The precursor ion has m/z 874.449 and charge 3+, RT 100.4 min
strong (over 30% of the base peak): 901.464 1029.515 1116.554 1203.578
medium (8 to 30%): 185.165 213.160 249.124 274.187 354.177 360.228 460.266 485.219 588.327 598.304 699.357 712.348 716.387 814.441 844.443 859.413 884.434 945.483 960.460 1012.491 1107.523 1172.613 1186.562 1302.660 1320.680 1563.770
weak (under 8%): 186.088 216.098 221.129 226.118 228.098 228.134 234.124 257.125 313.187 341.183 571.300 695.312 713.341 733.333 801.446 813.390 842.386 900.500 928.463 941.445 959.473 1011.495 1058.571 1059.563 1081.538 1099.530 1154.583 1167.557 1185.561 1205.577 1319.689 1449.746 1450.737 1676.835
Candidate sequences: {"LVFTPQQMLNFVSSQGQQQWVR": "very high"}
Mods: none | Chemical formula: C118H181N33O33S | Protein: Uncharacterized protein (SMACR_00508, A0A8S9A3A0) | Organism: Sordaria macrospora | Precursor neutral mass: 2620.325 Da
Matched peaks: 901.464 (y7); 1203.578 (y10); 1116.554 (y9); 1029.515 (y8); 1302.660 (y11); 213.160 (b2); 716.387 (y5); 185.165 (a2); 460.266 (y3); 588.327 (y4); 1186.562 (y10-NH3); 1172.613 (b10); 274.187 (y2); 354.177 (PQQ internal); 844.443 (y6); 945.483 (b8); 712.348 (PQQMLN internal); 598.304 (PQQML internal); 1012.491 (y8-NH3); 249.124 (FT internal); 814.441 (b7); 485.219 (PQQM internal); 360.228 (b3); 1563.770 (y13); 699.357 (y5-NH3); 884.434 (y7-NH3); 226.118 (PQ internal); 1319.689 (b11); 1099.530 (y9-NH3); 228.134 (LN internal); 221.129 (FT-CO internal); 1058.571 (b9); 216.098 (SQ internal); 571.300 (y4-NH3); 257.125 (QQ internal); 959.473 (y16-H2O(2+)); 928.463 (b8-NH3); 1185.561 (y10-H2O); 186.088 (QG internal); 1676.835 (y14)

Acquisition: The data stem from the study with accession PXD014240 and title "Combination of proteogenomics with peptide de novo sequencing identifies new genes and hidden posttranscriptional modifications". Organism(s): Sordaria macrospora. Conditions of this sample: strain: R19027 (wild type); genotype: wild type; genome: PRJNA391581; material: mycelium; time: 7 days; medium: BMM liquid medium; method: trypsin digestion, pH 8. Protease: trypsin.